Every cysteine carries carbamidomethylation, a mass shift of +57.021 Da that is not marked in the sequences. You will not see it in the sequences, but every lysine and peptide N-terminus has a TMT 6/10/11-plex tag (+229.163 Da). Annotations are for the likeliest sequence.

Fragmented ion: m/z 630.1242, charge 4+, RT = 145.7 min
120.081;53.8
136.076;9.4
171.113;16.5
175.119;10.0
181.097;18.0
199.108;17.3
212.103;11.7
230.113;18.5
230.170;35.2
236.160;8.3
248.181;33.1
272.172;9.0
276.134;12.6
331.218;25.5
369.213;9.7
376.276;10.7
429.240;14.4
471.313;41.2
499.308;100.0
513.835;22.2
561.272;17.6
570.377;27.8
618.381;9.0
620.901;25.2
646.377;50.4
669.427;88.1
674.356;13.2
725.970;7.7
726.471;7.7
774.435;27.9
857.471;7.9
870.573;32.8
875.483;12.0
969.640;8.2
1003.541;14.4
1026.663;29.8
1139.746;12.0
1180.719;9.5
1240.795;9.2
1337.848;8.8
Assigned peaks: y(1) +R 175.119 | y(2) +P 272.172 | y(6) 870.573 | y(7) +V 969.640 | y(8) +G 1026.663 | y(8)^2 513.835 | y(9) +L 1139.746 | y(9)^2 570.377 | y(10) +T 1240.795 | y(10)^2 620.901 | y(11) +P 1337.848 | y(11)^2 669.427 | y(12)^2 +L 725.970 | b(3)-64 499.308 | b(4)-64 646.377 | b(5)-64 774.435 | b(6)-64 875.483 | b(7)-64 1003.541 | LG internal 171.113 | PT-18 internal 181.097 | PT internal 199.108 | QT-18 internal 212.103 | QT internal 230.113 | FQ internal 276.134 | PTLG internal 369.213 | Imm-F 120.081 | intact tag 230.170 | y(12)^2+i 726.471
Hits:
1. M(+15.99)SVFQTQLPTLGVGALKPR [secure]
Chemical formula: C108[13C]8H195N27[15N]2O30S
Calculated monoisotopic mass: 2516.4554 Da
Precursor mass error: +4.9 ppm
Source protein: Protein transport protein Sec24A (SEC24A, O95486)
Organism: Homo sapiens
Neutral mass: 2516.468 Da
Residues whose order the peaks leave open: M1-Q7, G14-K17

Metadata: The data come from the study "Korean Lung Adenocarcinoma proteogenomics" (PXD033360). The biological source of the sample is Homo sapiens. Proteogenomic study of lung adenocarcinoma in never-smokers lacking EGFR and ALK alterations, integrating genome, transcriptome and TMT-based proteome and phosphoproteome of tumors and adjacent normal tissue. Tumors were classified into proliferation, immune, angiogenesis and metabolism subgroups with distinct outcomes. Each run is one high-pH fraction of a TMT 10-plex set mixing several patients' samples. The sample: material: lung tissue; clinical group: never-smoker lung adenocarcinoma without EGFR or ALK alteration; extract: tryptic peptides, high-pH reversed-phase fraction, global proteome; fraction: 2. Digested with trypsin. Note that the data were acquired on Q Exactive with HCD fragmentation.